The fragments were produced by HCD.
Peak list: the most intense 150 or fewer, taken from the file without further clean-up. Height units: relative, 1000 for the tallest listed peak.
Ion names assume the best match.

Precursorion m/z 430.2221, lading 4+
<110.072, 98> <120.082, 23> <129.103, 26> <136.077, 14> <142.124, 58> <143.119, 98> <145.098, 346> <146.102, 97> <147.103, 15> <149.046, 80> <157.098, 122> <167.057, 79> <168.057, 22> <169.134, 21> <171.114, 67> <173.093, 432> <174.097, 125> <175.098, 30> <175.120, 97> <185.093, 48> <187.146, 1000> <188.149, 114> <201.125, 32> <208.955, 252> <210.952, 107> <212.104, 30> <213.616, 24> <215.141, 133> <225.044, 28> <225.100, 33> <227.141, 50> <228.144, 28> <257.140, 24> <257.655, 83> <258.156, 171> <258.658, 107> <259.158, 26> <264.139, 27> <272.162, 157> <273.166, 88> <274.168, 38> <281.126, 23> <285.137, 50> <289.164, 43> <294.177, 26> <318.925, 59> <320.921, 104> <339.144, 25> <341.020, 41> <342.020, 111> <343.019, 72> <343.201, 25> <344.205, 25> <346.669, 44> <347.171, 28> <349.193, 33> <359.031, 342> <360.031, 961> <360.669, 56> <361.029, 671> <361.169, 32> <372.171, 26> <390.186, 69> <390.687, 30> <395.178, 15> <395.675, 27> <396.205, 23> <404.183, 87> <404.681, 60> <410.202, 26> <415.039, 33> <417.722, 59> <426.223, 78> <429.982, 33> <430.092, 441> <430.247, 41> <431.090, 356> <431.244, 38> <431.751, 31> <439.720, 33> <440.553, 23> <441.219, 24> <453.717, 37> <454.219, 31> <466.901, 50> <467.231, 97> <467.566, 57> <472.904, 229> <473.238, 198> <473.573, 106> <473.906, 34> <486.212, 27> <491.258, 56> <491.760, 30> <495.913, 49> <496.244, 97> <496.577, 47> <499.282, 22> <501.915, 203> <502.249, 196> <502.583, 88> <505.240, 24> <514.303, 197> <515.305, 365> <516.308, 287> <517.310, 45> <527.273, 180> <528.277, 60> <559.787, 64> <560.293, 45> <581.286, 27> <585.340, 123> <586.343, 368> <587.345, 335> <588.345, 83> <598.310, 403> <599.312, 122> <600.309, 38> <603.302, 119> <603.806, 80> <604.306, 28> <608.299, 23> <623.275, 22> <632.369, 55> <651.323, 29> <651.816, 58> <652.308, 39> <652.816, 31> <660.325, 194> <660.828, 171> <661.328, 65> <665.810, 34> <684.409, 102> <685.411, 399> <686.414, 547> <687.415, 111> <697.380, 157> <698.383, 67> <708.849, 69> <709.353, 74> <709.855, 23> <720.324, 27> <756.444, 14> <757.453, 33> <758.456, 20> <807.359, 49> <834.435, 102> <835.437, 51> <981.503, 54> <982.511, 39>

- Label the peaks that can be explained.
  175.120: y1, 289.164: y2, 426.223: y3, 213.616: y3(2+), 527.273: y4, 264.139: y4(2+), 598.310: y5, 697.380: y6, 349.193: y6(2+), 834.435: y7, 417.722: y7(2+), 981.503: y8, 491.258: y8(2+), 559.787: y9(2+), 603.302: y10(2+), 660.325: y11(2+), 440.553: y11(3+), 708.849: y12(2+), 472.904: y12(3+), 501.915: y13(3+), 215.141: b2, 581.286: y5-NH3, 651.323: y11-H2O(2+), 651.816: y11-NH3(2+), 496.244: b5-NH3, 360.669: b7-NH3(2+), 187.146: a2, 272.162: int VAT, 339.144: int NSH, 372.171: int SHF, 486.212: int NSHF, 720.324: int PNSHFH, 110.072: immonium H, 120.082: immonium F, 188.149: a2+i, 361.169: b7-NH3(2+)+i, 473.238: y12(3+)+i, 473.573: y12(3+)+2i, 473.906: y12(3+)+3i, 491.760: y8(2+)+i, 502.249: y13(3+)+i, 502.583: y13(3+)+2i, 528.277: y4+i, 560.293: y9(2+)+i, 599.312: y5+i, 603.806: y10(2+)+i, 604.306: y10(2+)+2i, 660.828: y11(2+)+i, 661.328: y11(2+)+2i, 698.383: y6+i, 709.353: y12(2+)+i, 709.855: y12(2+)+2i, 835.437: y7+i, 982.511: y8+i

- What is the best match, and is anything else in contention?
  TISPNSHFHVATHNR - confident

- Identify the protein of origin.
  Protocadherin beta-5 (PCDHB5, Q9Y5E4), residues 171 to 185.

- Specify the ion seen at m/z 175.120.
  The ion y1 accounts for m/z 175.120: the last residue (R), charge 1+.

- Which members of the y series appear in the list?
  y1, y2, y3, y4, y5, y6, y7, y8, y9, y10, y11, y12 and y13.

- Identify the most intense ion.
  m/z 187.146 is assigned as a2, that is, the first 2 residues (TI), charge 1+, minus CO.